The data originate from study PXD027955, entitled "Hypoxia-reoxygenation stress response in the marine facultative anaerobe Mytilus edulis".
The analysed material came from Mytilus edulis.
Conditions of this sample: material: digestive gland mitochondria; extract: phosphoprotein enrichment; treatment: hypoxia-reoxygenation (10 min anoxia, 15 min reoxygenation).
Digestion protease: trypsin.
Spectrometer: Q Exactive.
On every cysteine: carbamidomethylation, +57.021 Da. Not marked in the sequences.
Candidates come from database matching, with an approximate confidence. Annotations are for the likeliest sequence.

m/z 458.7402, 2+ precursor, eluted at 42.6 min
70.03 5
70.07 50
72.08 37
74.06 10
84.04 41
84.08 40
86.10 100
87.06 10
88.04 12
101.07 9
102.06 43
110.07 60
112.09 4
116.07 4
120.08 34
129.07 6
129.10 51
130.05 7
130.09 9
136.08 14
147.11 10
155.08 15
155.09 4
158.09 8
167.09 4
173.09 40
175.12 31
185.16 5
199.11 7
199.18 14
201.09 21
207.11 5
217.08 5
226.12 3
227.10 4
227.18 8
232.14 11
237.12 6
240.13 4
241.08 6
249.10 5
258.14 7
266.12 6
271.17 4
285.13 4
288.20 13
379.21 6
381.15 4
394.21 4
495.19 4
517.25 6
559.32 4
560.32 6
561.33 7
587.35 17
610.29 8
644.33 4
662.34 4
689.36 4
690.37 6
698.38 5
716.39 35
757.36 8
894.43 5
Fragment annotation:
mz,ion
175.12,y1 +R
288.20,y2 +L
587.35,y5 +EGI
716.39,y6 +E
201.09,b2 +AE
158.09,y1-NH3
271.17,y2-NH3
698.38,y6-H2O
173.09,a2
84.04,E-H2O immonium
86.10,L/I immonium
102.06,E immonium
112.09,R-NH3 immonium
Assignment: AEEEGILR 95%
Molecular formula: C38H65N11O15
Precursor mass error: -0.3 ppm
Intensity explained: 39%
Bonds covered: 4 of 7
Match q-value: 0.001
Organism: Mytilus edulis